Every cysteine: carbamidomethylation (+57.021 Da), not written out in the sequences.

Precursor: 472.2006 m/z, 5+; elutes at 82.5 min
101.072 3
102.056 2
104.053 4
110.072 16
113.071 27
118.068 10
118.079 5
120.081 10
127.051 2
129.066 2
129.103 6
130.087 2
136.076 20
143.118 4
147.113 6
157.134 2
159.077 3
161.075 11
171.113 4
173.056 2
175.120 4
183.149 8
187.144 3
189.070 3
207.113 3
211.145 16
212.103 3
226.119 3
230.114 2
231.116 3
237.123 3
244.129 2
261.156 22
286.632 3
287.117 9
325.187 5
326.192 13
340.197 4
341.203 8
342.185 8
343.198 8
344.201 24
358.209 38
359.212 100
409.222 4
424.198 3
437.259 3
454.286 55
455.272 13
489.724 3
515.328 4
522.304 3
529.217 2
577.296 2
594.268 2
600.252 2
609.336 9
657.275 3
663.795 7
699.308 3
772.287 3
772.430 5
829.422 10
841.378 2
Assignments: 287.117 = y2, 841.378 = y8, 489.724 = y9++, 663.795 = y13++, 699.308 = y14++, 189.070 = b2, 161.075 = a2, 104.053 = imm M, 110.072 = imm H, 120.081 = imm F, 136.076 = imm Y
Match: GMGGHGYGAGDAGSGFHGGGHFVHM
Reliability: 90%
Mods: none
Chemical formula: C101H137N33O30S2
Theoretical neutral mass: 2355.9651 Da
Precursor error: +0.7 ppm
Share of listed intensity explained: 15%
Bond coverage: 6 of 24
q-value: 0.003
Peptide ends: one end was not made by the enzyme
Residues whose order the peaks leave open: G1-M2, G3-D11, G13-F16, G18-V23, H24-M25

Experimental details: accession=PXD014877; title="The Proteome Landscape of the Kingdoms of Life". Sample details: organism: Gallus gallus; fraction: high-pH fraction 7. The sample was digested using trypsin. Acquisition: HCD on Q Exactive.